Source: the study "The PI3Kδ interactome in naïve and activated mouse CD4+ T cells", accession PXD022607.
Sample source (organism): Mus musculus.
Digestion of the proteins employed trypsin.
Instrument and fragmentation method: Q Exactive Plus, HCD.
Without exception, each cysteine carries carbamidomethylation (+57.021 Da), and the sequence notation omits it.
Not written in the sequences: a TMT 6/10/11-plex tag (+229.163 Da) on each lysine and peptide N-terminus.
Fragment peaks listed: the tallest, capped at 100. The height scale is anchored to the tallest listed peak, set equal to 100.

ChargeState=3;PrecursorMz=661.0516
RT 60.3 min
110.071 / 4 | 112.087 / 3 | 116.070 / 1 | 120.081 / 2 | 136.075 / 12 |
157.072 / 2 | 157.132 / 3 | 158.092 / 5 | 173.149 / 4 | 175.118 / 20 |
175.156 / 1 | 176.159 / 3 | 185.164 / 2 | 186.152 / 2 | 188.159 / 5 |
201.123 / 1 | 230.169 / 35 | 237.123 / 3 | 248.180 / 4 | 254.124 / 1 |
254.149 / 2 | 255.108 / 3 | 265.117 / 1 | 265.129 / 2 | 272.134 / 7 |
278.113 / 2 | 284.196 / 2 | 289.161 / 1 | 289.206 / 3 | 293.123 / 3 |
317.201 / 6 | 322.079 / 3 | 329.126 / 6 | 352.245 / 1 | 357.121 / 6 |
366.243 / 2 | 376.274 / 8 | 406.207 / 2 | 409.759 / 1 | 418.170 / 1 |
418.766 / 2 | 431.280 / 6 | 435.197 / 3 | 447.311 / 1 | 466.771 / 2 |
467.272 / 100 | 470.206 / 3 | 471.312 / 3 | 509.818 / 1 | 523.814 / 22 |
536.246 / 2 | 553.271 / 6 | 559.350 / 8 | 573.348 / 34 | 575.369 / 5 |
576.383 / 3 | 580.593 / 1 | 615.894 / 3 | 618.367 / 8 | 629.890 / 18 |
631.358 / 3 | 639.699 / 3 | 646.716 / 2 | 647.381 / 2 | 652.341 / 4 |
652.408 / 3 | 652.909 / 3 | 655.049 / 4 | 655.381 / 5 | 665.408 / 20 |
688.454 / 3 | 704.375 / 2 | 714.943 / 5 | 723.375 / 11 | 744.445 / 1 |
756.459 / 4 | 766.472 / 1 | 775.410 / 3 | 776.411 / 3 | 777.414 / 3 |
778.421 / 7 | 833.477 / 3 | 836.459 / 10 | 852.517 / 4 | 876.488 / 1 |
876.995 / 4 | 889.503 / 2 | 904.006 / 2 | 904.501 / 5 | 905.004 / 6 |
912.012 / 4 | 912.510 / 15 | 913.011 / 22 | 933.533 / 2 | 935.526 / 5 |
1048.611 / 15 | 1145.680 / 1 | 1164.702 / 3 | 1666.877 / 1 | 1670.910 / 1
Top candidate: SGKSDIVIAVTYNR
Confidence: secure, 99%
PTMs: only the fixed ones | Theoretical neutral mass: 1980.1410 Da | From protein: Methylcrotonoyl-CoA carboxylase subunit alpha, mitochondrial (Mccc1, Q99MR8) | Measured neutral mass: 1980.133 Da
Labelled peaks: 112.087 is R-NH3 immonium | 136.075 is Y immonium | 158.092 is y1-NH3 | 175.118 is y1 | 201.123 is VT internal | 230.169 is cleaved tag | 237.123 is TY-CO internal | 265.117 is TY internal | 272.134 is y2-NH3 | 278.113 is YN internal | 284.196 is VIA internal | 289.161 is y2 | 289.206 is a1 | 317.201 is b1 | 366.243 is b3++ | 409.759 is b4++ | 435.197 is y3-NH3 | 467.272 is b5++ | 523.814 is b6++ | 536.246 is y4-NH3 | 553.271 is y4 | 573.348 is b7++ | 629.890 is b8++ | 652.341 is y5 | 655.049 is parent-H2O+++ | 655.381 is parent-NH3+++ | 665.408 is b9++ | 714.943 is b10++ | 723.375 is y6 | 756.459 is b11-H2O++ | 836.459 is y7 | 933.533 is b5 | 935.526 is y8 | 1048.611 is y9 | 1145.680 is b7